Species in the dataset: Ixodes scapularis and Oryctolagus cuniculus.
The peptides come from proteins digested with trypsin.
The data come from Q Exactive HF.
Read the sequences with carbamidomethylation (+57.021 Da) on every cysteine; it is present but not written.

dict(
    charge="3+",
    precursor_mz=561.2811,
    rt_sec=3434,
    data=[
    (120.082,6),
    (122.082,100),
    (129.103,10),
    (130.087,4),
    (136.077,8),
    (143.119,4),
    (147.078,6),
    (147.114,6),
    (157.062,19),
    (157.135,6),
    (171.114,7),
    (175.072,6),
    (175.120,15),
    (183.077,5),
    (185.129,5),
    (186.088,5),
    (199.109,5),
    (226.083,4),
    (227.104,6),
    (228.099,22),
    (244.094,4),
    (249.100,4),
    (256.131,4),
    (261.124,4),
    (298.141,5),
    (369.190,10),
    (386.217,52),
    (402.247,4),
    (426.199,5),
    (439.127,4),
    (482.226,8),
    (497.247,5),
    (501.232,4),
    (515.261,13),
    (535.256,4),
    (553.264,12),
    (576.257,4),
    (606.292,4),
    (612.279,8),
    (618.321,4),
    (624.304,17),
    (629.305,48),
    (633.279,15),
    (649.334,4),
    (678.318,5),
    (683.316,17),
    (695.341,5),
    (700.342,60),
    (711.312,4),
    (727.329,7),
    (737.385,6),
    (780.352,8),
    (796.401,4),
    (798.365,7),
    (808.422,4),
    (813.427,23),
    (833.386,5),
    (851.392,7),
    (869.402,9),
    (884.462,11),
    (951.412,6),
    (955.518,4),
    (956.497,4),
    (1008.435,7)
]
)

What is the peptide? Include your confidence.
SSAPTGPEAAIANEPNR, probability 0.99

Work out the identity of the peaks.
147.08 [a2+] | 157.06 [b2-H2O+] | 157.14 [internal AI-CO] | 171.11 [internal PT-CO] | 175.07 [b2+] | 175.12 [y1+] | 185.13 [internal AI] | 186.09 [internal AN] | 199.11 [internal PT] | 226.08 [internal NE-H2O] | 227.10 [internal PE] | 228.10 [b3-H2O+] | 244.09 [internal NE] | 256.13 [internal SAP] | 298.14 [internal PEA] | 369.19 [y3-NH3+] | 386.22 [y3+] | 426.20 [b5-H2O+] | 482.23 [internal PTGPE] | 497.25 [y4-H2O+] | 501.23 [b6+] | 515.26 [y4+] | 553.26 [internal PTGPEA] | 612.28 [y5-NH3+] | 629.31 [y5+] | 683.32 [y6-NH3+] | 700.34 [y6+] | 727.33 [b8+] | 780.35 [b9-H2O+] | 796.40 [y7-NH3+] | 798.37 [b9+] | 813.43 [y7+] | 851.39 [b10-H2O+] | 869.40 [b10+] | 884.46 [y8+]

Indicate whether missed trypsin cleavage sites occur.
None present.

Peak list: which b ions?
b2, b6, b8, b9 and b10.

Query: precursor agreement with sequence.
Calculated m/z 561.2762 implies an error of +8.8 ppm.